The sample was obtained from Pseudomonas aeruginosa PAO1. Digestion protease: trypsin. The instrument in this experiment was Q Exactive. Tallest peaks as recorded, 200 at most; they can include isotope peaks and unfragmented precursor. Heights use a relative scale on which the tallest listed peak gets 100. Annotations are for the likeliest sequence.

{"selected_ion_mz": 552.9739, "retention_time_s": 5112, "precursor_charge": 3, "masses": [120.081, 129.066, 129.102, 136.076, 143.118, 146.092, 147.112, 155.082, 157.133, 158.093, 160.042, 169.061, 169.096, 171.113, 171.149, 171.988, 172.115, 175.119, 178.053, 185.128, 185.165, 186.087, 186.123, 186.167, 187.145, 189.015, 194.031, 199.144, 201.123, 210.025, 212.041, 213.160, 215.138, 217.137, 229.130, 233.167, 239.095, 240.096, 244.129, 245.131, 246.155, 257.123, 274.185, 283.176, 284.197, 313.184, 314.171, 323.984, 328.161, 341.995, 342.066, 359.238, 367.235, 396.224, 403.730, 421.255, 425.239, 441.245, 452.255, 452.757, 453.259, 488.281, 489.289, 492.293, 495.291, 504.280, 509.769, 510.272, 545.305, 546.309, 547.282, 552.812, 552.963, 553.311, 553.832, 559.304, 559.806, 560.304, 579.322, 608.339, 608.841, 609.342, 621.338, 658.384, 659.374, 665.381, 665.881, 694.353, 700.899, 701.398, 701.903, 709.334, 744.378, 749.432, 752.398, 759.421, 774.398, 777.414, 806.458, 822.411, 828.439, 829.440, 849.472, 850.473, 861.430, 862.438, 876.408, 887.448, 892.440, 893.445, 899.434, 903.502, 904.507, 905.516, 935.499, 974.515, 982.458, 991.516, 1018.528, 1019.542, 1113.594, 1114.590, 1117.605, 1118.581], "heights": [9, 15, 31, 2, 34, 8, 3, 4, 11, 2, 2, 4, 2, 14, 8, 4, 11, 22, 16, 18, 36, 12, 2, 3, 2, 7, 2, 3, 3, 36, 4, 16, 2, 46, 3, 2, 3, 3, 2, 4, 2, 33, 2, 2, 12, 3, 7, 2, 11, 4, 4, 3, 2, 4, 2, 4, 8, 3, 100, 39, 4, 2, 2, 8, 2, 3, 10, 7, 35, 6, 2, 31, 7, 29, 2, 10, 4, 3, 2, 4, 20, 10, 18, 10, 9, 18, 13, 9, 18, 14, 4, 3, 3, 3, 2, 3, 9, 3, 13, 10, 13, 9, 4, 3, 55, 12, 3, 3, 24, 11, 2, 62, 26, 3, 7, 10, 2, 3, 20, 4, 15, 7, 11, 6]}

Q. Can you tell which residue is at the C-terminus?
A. R = arginine.

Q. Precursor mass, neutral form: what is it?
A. Computed: 1655.900 Da. Method: (m/z − 1.00728) × 3.

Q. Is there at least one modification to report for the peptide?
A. Negative.

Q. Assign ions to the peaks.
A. 175.119 y1, 274.185 y2, 421.255 y3, 492.293 y4, 621.338 y5, 749.432 y6, 806.458 y7, 403.730 y7^2, 903.502 y8, 452.255 y8^2, 1018.528 y9, 509.769 y9^2, 1117.605 y10, 559.304 y10^2, 608.841 y11^2, 665.381 y12^2, 700.899 y13^2, 129.066 b2, 257.123 b3, 328.161 b4, 441.245 b5, 158.093 y1-17, 240.096 b3-17, 229.130 a3, 283.176 int. PGK, 284.197 int. ALV, 314.171 int. VVD, 120.081 immonium F, 452.757 y8^2 13C, 453.259 y8^2 13C2, 510.272 y9^2 13C, 559.806 y10^2 13C, 560.304 y10^2 13C2, 609.342 y11^2 13C, 665.881 y12^2 13C, 701.398 y13^2 13C, 701.903 y13^2 13C2, 904.507 y8 13C, 905.516 y8 13C2

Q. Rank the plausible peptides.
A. AGQALVVDPGKEAFVR
Assignment confidence: high
Runners-up: n/a
Likely interfering peptide: AVMDKPADATLGELAR (3+, m/z 553.29): 171.113 b2, 246.155 y2, 359.238 y3, 488.281 y4, 545.305 y5, 658.384 y6, 899.434 b9, 1113.594 y11